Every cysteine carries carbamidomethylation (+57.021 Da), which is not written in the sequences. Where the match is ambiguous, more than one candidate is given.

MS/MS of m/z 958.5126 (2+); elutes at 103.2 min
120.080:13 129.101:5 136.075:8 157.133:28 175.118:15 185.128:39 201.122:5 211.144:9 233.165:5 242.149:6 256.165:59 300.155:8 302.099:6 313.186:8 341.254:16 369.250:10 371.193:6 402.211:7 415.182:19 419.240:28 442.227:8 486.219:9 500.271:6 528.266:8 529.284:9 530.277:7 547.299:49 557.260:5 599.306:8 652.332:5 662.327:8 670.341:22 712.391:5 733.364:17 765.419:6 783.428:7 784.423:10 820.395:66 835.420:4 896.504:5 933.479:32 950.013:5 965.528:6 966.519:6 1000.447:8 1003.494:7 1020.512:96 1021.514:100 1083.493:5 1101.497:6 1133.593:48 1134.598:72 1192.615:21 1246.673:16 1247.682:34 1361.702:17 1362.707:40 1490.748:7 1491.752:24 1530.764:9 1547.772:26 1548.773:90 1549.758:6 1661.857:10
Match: LAAIGEDLLSISADQPFR
Probability: 0.99
PTMs: none
Elemental formula: C85H138N22O28
Error: +2.9 ppm
Matched intensity: 66%
Bonds covered: 15 of 17
Organism: Pisum sativum
Stretches of unproven order: L1-A2, P16-F17
Fragment assignments: [(120.080, "imm F"), (157.133, "a2+"), (175.118, "y1+"), (185.128, "b2+"), (201.122, "int(LS)"), (242.149, "int(AIG)"), (256.165, "b3+"), (300.155, "int(IGE)"), (302.099, "int(GED)"), (313.186, "int(AAIG)"), (341.254, "a4+"), (369.250, "b4+"), (371.193, "int(AIGE)"), (402.211, "y3-NH3+"), (415.182, "int(IGED)"), (419.240, "y3+"), (529.284, "y4-H2O+"), (530.277, "y4-NH3+"), (547.299, "y4+"), (652.332, "b7-H2O+"), (662.327, "y5+"), (670.341, "b7+"), (733.364, "y6+"), (765.419, "b8-H2O+"), (783.428, "b8+"), (820.395, "y7+"), (896.504, "b9+"), (933.479, "y8+"), (965.528, "b10-H2O+"), (1003.494, "y9-NH3+"), (1020.512, "y9+"), (1021.514, "y9+ isotope"), (1133.593, "y10+"), (1246.673, "y11+"), (1361.702, "y12+"), (1490.748, "y13+"), (1547.772, "y14+")]

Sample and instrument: Sample species: Lathyrus oleraceus. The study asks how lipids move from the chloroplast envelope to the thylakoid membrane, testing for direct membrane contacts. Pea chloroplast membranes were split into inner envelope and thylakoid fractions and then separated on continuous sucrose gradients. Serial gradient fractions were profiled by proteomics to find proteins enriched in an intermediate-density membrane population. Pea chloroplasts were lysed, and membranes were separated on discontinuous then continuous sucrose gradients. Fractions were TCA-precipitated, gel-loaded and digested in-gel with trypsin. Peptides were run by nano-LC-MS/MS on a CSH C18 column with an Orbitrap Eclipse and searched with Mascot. Sample details: material: chloroplast membrane fraction; extract: sucrose gradient membrane fraction, in-gel tryptic digest. Protein cleavage by trypsin. The spectra were recorded on Orbitrap Eclipse.